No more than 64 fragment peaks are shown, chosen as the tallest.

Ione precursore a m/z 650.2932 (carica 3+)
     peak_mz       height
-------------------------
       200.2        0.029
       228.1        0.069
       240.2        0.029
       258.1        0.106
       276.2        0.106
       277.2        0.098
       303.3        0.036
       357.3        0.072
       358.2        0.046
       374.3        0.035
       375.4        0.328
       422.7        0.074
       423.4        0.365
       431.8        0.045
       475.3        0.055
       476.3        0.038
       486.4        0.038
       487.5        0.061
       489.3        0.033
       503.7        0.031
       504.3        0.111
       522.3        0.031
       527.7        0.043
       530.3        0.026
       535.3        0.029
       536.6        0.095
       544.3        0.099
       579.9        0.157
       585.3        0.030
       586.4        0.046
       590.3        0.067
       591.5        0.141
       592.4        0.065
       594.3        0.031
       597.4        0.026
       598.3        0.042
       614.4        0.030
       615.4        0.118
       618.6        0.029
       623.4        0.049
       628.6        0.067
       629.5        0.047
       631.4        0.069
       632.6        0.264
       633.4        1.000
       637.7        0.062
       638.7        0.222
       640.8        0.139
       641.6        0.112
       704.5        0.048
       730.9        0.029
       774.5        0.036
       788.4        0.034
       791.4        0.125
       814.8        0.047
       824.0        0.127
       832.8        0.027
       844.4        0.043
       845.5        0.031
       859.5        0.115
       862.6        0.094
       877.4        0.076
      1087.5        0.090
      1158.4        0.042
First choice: GVQGM(+15.99)GESDPIASNDTAAGR
Certainty: confident, 99%
Not ruled out: none
Chemical formula: C76H125N25O33S
Theoretical neutral mass: 1947.8592 Da
Error: -0.7 ppm
Intensity explained: 27%
Backbone bonds with an ion: 11 of 19
Peaks accounted for:
  303.3 y3 +AGR
  374.3 y4 +A
  475.3 y5 +T
  590.3 y6 +D
  704.5 y7 +N
  791.4 y8 +S
  862.6 y9 +A
  536.6 y11^2 +PI
  594.3 y12^2 +D
  730.9 y15^2 +GES
  832.8 y17^2 +GM(+15.99)
  489.3 b5
  877.4 b9
  1087.5 b11 +PI
  544.3 b11^2
  1158.4 b12 +A
  579.9 b12^2
  623.4 b13^2 +S
  788.4 b16^2 +NDT
  357.3 y4-17
  844.4 y9-18
  824.0 b17^2 or y17-18^2
  859.5 b18^2 or b9-18

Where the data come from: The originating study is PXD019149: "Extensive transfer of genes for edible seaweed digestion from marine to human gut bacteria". Sample from Bacteroides thetaiotaomicron. Cells harvested in mid-exponential phase; soluble proteome by sonication, then SDS-PAGE with 10 gel slices and trypsin digestion; nano-UPLC C18 reversed-phase on LTQ-Orbitrap. The sample: strain: 3731. The protease used was trypsin. Instrument = LTQ Orbitrap Classic; fragmentation = CID. Fragment m/z values are accurate only to about 0.5.